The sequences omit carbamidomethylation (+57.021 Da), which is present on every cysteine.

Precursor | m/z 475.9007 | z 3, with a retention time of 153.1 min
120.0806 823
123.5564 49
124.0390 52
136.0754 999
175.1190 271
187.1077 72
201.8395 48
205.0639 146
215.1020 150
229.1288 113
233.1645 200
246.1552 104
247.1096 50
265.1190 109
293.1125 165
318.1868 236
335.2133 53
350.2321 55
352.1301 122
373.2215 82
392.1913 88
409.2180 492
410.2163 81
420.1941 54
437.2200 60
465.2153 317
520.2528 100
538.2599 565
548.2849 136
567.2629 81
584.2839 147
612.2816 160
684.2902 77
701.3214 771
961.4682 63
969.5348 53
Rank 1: FLGM[+15.9949]FLYEYAR
Assignment confidence: firm, 99%
Modifications: oxidation on M4
Calculated mass: 1424.6799 Da
Share of listed intensity explained: 84%
Backbone bonds with an ion: 7 of 10
Protein: Albumin (ALB, P02768)
Location: 350-360
Taxon: Homo sapiens
Residues the ladder does not order: F1-M4
Fragment matches:
120.0806 823 imm(F)
123.5564 49 ?
124.0390 52 ?
136.0754 999 imm(Y)
175.1190 271 y1
187.1077 72 ?
201.8395 48 ?
205.0639 146 int. GM[+15.9949]
215.1020 150 ?
229.1288 113 y2-NH3
233.1645 200 a2
246.1552 104 y2
247.1096 50 ?
265.1190 109 int. YE-CO
293.1125 165 int. YE
318.1868 236 ?
335.2133 53 ?
350.2321 55 ?
352.1301 122 int. GM[+15.9949]F
373.2215 82 ?
392.1913 88 y3-NH3
409.2180 492 y3
410.2163 81 ?
420.1941 54 ?
437.2200 60 a4
465.2153 317 b4
520.2528 100 y4-H2O
538.2599 565 y4
548.2849 136 b5-CH4SO
567.2629 81 ?
584.2839 147 a5
612.2816 160 b5
684.2902 77 y5-NH3
701.3214 771 y5
961.4682 63 y7
969.5348 53 ?

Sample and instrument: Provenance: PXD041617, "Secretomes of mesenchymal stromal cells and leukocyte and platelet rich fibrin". Sample organism: Homo sapiens. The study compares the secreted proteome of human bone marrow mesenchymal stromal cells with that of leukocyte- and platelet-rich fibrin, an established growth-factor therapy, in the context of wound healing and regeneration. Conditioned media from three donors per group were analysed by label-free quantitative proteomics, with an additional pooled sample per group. Conditioned media (48 h supplement-free culture or L-PRF), 3 kDa ultrafiltration, BCA assay, 10 µg protein trypsin digested; 0.5 µg peptides on Ultimate 3000 nano-LC with Orbitrap Exploris 480, label-free quantitation. Experimental condition: material: L-PRF conditioned medium; extract: conditioned medium, 3 kDa ultrafiltration. Digestion: trypsin. MS/MS fragmentation: HCD.